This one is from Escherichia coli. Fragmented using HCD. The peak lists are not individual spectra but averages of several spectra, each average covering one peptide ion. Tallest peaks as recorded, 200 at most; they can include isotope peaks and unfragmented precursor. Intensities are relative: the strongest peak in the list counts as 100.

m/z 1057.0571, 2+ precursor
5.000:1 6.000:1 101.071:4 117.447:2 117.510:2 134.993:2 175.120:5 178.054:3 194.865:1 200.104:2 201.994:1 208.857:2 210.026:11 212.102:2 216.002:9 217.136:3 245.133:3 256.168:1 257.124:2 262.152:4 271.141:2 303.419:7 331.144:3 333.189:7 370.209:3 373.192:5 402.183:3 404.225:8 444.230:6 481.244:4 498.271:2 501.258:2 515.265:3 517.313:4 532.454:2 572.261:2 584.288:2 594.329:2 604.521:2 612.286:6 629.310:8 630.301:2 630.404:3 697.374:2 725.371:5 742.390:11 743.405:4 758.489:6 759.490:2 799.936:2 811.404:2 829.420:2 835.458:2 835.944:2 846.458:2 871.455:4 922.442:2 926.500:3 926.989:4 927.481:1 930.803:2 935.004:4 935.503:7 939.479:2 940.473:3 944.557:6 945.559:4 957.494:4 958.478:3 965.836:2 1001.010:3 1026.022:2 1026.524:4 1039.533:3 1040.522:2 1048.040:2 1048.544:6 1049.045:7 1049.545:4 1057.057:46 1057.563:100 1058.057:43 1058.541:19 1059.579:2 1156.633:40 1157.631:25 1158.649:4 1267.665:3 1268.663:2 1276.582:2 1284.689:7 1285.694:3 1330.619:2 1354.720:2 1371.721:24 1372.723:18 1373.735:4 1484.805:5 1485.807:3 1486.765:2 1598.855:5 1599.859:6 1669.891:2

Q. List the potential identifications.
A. IMQAANISQPDADKLLAASR [very high]

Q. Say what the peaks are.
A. 1057.563 [p++ M+1], 1057.057 [p++], 1058.057 [p++ M+2], 1156.633 [y11], 1157.631 [y11 M+1], 1371.721 [y13], 1372.723 [y13 M+1], 742.390 [b7], 404.225 [y4], 629.310 [b6], 1049.045 [p-NH3++ M+1], 1284.689 [y12], 333.189 [y3], 935.503 [y18++ M+1], 1048.544 [p-NH3++], 758.489 [y7], 944.557 [y9], 612.286 [b6-NH3], 444.230 [b4], 1599.859 [y15 M+1], 373.192 [b3], 1598.855 [y15], 1484.805 [y14], 175.120 [y1], 725.371 [b7-NH3], 1373.735 [y13 M+2], 517.313 [y5], 1049.545 [p-NH3++ M+2], 743.405 [b7 M+1], 926.989 [b18++ M+1], 262.152 [y2], 935.004 [y18++], 1158.649 [y11 M+2], 945.559 [y9 M+1], 101.071 [immonium Q], 957.494 [b9], 1285.694 [y12 M+1], 402.183 [int. MQAA], 515.265 [b5], 630.404 [y6], 245.133 [b2], 940.473 [b9-NH3], 1267.665 [y12-NH3], 1485.807 [y14 M+1], 217.136 [a2], 331.144 [int. MQA], 370.209 [int. AANI], 926.500 [b18++], 200.104 [int. QA], 799.936 [y15++], 257.124 [int. AAN], 1059.579 [y10], 1354.720 [y13-NH3], 939.479 [b9-H2O], 1048.040 [p-H2O++], 835.458 [y16++], 829.420 [b8], 271.141 [int. QAA], 1669.891 [y16], 759.490 [y7 M+1], 1268.663 [y12-NH3 M+1], 811.404 [b8-H2O], 846.458 [b16-H2O++], 927.481 [b18++ M+2], 256.168 [int. LAA]

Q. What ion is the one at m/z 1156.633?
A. The signal at m/z 1156.633 corresponds to y11, namely the last 11 residues (PDADKLLAASR), charge 1+.

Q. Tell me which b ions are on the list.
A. b2, b3, b4, b5, b6, b7, b8, b9 and b18.

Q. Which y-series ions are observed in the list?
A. y1, y2, y3, y4, y5, y6, y7, y9, y10, y11, y12, y13, y14, y15, y16 and y18.